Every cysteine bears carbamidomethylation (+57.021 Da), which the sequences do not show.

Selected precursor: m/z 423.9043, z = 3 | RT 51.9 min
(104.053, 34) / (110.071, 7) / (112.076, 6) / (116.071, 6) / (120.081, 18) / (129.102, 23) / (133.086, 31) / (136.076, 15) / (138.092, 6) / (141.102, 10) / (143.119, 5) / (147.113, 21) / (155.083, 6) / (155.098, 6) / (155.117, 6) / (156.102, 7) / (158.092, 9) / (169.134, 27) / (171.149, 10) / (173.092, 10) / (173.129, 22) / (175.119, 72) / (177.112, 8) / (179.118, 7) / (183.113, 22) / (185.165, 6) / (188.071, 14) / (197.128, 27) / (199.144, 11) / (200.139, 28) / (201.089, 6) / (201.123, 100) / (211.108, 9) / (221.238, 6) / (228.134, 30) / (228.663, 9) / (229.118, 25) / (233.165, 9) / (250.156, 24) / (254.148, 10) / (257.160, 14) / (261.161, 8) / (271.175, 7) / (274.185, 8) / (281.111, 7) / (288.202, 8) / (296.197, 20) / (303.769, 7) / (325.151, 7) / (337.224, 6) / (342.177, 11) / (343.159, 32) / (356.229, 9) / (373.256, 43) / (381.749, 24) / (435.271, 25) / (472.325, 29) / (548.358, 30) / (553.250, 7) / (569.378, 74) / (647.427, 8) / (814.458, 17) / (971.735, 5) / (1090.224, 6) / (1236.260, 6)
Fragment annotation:
  104.053 immonium M
  158.092 y1-NH3
  169.134 internal PV-CO
  171.149 internal VV-CO
  175.119 y1
  197.128 internal PV
  199.144 internal VV
  200.139 internal LN-CO
  201.123 a2
  211.108 b2-H2O
  228.134 internal LN
  229.118 b2
  257.160 y2-NH3
  274.185 y2
  296.197 internal PVV
  325.151 b3-H2O
  342.177 internal NLN
  343.159 b3
  356.229 y3-NH3
  373.256 y3
  472.325 y4
  569.378 y5
  814.458 y7
Candidate: DLNLNMPVVVR, very strong, 99%
Modified residues: none
Molecular formula: C55H96N16O16S
Calculated mass: 1268.6911 Da
Error: -0.0 ppm
Bond coverage: 8 of 10
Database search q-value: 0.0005
Protein match: Succinate--CoA ligase [ADP-forming] subunit beta, mitochondrial (ScsbetaA, Q95U38)
Position in protein: 383-393
Protein's organism: Drosophila melanogaster
Observed mass: 1268.691 Da
Residues the ladder does not order: D1-L2, N5-M6

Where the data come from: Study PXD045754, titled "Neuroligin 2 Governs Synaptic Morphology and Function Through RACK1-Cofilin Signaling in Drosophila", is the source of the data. The specimen is from Drosophila melanogaster. Sample conditions: extract: affinity pull-down. Digestion enzyme: trypsin. Precursors were fragmented using HCD; instrument: Q Exactive.